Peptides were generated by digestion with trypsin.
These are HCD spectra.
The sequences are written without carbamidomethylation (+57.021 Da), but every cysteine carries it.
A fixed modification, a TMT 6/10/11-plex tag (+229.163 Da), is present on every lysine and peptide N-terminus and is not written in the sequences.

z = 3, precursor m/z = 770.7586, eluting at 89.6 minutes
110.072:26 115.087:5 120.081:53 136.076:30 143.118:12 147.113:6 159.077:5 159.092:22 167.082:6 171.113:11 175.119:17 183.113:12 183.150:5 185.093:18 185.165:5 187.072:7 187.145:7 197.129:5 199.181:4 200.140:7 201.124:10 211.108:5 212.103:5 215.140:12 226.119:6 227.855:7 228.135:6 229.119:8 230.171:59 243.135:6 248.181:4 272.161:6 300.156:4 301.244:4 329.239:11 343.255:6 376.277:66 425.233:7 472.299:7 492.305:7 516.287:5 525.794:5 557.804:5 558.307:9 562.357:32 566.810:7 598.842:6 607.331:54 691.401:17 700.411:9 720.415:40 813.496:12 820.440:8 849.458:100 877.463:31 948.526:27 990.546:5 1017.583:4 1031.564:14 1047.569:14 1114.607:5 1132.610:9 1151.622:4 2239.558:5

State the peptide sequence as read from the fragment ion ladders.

Converting the precursor at m/z 770.7586 (3+) to neutral mass gives 2309.254 Da.

Take water plus a proton (19.018) as the start and read the y series from the C-terminus:
y1 376.277: +357.259 = K(+229.16)
y2 562.357: +186.080 = W
y3 691.401: +129.044 = E
y4 820.440: +129.039 = E
y5 877.463: +57.023 = G
y6 990.546: +113.083 = L/I
y7 1047.569: +57.023 = G
Last y ion to whole peptide (MH+): 1262.69 = a gap that this step does not resolve

From a start of one proton (1.007), the b ions read from the N-terminal end:
b1 329.239: +328.232 = V with the terminal +229.16
b2 492.305: +163.066 = Y
b3 607.331: +115.026 = D
b4 720.415: +113.084 = L/I
b5 849.458: +129.043 = E
b6 948.526: +99.068 = V

Given the precursor mass, the b ion at 948.526 and the y ion at 1047.569 break bonds that are 315.17 apart: a gap that this step does not resolve

Result: VYDLEV{315.17}GLGEEWK, incomplete where a mass is shown. Leu and Ile weigh the same, so both are written L.

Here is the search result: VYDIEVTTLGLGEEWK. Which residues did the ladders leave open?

Gap 315.17 -> TTL (315.179)
Total: 2309.256 Da calculated, 2309.254 Da from the precursor.

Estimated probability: 0.99
Fragment assignments: 136.076: imm. Y | 143.118: int. LG-CO | 159.077: int. GE-CO | 159.092: imm. W | 171.113: int. LG | 183.113: int. VT-H2O | 187.072: int. GE | 187.145: int. TL-CO | 197.129: int. TL-H2O | 201.124: int. VT | 215.140: int. TL | 228.135: int. GLG | 229.119: int. DI | 230.171: tag ion | 243.135: int. IE | 272.161: int. TLG | 300.156: int. LGE | 301.244: a1 | 329.239: b1 | 376.277: y1 | 492.305: b2 | 562.357: y2 | 607.331: b3 | 691.401: y3 | 720.415: b4 | 820.440: y4 | 849.458: b5 | 877.463: y5 | 948.526: b6 | 990.546: y6 | 1031.564: b7-H2O | 1047.569: y7 | 1132.610: b8-H2O